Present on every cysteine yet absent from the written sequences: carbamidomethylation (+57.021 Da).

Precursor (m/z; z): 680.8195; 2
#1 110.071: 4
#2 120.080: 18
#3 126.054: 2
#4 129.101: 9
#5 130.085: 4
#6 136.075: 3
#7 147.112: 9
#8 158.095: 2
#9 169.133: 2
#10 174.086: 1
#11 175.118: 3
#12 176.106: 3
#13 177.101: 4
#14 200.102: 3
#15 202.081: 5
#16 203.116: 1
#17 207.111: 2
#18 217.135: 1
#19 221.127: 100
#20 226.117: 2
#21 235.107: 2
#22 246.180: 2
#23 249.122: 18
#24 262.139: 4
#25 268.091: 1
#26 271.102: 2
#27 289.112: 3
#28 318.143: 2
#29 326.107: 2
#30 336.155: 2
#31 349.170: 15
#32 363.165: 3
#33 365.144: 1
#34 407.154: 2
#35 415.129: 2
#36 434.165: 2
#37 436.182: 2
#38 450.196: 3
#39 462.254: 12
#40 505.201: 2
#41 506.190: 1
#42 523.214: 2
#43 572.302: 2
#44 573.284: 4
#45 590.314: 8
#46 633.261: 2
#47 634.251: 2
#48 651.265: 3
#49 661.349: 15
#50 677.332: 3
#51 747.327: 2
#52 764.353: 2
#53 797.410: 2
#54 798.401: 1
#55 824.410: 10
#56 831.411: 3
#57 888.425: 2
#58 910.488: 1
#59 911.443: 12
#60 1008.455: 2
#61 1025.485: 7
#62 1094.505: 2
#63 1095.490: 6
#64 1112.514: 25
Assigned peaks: 147.112 = y1; 262.139 = y2; 349.170 = y3; 462.254 = y4; 590.314 = y5; 661.349 = y6; 824.410 = y7; 911.443 = y8; 1025.485 = y9; 1112.514 = y10; 249.122 = b2; 336.155 = b3; 450.196 = b4; 129.101 = y1-H2O; 130.085 = y1-NH3; 572.302 = y5-H2O; 573.284 = y5-NH3; 1008.455 = y9-NH3; 1094.505 = y10-H2O; 1095.490 = y10-NH3; 318.143 = b3-H2O; 221.127 = a2; 174.086 = internal SN-CO; 200.102 = internal AQ; 202.081 = internal SN; 207.111 = internal FS-CO; 235.107 = internal FS; 271.102 = internal SNS-H2O; 289.112 = internal SNS; 363.165 = internal YAQ; 365.144 = internal NSY; 436.182 = internal FSNS; 120.080 = imm F; 136.075 = imm Y
Candidate: TFSNSYAQISDK
Confidence: near certain, 99%
Precursor error: -4.6 ppm
Backbone bonds with an ion: 10 of 11
Observed mass: 1359.624 Da
Residues the ladder does not order: T1-F2

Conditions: Digestion enzyme: trypsin. The mass spectrometer used was Orbitrap Exploris 480, with HCD as the fragmentation method.